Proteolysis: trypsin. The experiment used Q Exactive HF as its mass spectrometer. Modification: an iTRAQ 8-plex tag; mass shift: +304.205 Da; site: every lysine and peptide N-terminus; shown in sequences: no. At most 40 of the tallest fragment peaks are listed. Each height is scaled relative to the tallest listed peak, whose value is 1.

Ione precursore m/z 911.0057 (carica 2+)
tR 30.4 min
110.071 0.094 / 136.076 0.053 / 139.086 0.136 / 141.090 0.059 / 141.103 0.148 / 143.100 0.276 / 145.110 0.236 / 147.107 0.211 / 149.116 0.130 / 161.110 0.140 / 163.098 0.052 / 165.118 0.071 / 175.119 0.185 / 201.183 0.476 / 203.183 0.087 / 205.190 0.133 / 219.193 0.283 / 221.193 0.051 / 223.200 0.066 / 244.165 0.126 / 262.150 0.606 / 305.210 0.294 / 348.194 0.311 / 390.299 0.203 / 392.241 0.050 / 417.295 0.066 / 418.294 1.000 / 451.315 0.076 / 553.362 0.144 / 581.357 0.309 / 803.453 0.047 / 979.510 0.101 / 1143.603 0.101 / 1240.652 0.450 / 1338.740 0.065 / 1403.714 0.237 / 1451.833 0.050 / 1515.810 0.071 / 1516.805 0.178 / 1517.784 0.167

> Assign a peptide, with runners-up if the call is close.
1) IYPPNEVTLLDSR: high

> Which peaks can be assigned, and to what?
136.08 = imm(Y); 175.12 = y1; 262.15 = y2; 305.21 = tag ion; 390.30 = a1; 418.29 = b1; 553.36 = a2; 581.36 = b2; 803.45 = y7; 1143.60 = y10; 1240.65 = y11; 1403.71 = y12